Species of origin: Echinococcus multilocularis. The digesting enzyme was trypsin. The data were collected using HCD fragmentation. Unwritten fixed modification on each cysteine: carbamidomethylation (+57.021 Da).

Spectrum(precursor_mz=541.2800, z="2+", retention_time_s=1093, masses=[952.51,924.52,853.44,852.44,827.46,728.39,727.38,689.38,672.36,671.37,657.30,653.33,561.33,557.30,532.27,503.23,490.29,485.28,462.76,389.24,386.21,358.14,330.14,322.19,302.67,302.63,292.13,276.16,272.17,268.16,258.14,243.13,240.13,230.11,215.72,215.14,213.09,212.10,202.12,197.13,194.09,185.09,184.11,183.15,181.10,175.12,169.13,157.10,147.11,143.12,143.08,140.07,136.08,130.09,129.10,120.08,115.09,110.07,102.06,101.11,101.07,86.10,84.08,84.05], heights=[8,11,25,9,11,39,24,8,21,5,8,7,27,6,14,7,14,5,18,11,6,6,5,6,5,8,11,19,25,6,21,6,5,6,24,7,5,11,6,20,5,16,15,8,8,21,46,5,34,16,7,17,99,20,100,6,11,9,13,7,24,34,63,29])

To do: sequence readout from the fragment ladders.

Precursor record: m/z 541.2800 | charge 2+ | neutral mass 1080.545 Da.

The y series is read from the C-terminus and starts from water plus a proton (19.018):
y1 147.11: +128.09 = K
y2 276.16: +129.05 = E
y3 389.24: +113.08 = L/I
y4 490.29: +101.05 = T
y5 561.33: +71.04 = A
y6 689.38: +128.05 = Q
y7 852.44: +163.06 = Y
The last y ion falls 229.11 short of MH+, which corresponds to possibly Q + T (order not shown)

From these steps alone: <gap 229.11>YQATLEK. Mass does not tell L from I, so L stands for either.

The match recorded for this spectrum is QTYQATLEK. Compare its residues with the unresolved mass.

229.11 = QT (calculated 229.106)
Total: 1080.545 Da calculated, 1080.545 Da from the precursor.

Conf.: 99%
Marked peaks: 84.05 Imm-E-H2O, 84.08 Imm-K-NH3, 86.10 Imm-L/I, 101.07 a1, 101.11 Imm-K, 102.06 Imm-E, 129.10 y1-H2O, 130.09 y1-NH3, 136.08 Imm-Y, 147.11 y1, 202.12 a2, 212.10 b2-H2O, 213.09 b2-NH3, 230.11 b2, 258.14 y2-H2O, 276.16 y2, 389.24 y3, 490.29 y4, 503.23 b4-H2O, 532.27 prec-H2O++, 561.33 y5, 671.37 y6-H2O, 672.36 y6-NH3, 689.38 y6, 852.44 y7